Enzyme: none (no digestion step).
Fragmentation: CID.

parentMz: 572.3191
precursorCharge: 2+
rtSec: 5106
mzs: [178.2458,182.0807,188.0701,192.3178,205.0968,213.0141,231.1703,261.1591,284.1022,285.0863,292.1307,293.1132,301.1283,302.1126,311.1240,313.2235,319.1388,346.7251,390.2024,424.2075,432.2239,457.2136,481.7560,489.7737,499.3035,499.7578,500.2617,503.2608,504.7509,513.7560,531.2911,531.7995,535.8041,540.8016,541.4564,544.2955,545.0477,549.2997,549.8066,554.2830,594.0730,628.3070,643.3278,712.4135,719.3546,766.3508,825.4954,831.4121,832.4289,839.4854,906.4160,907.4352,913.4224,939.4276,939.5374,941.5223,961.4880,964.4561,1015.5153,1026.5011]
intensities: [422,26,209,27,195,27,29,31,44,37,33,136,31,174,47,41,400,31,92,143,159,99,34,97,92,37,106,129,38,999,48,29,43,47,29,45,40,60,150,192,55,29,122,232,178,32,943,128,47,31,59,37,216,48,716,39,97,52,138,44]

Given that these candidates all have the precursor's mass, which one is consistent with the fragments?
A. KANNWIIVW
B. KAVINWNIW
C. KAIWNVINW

C, which is KAIWNVINW. Number of matched b and y ions: 2 for A, 4 for B and 10 for C.

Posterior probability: 99%
Fragment annotation: y1 at 205.10, y2 at 319.14, y3 at 432.22, y4 at 531.29, y6 at 831.41, b3 at 313.22, b4 at 499.30, b6 at 712.41, b7 at 825.50, b8 at 939.54, y2-H2O at 301.13, y2-NH3 at 302.11, y5-NH3 at 628.31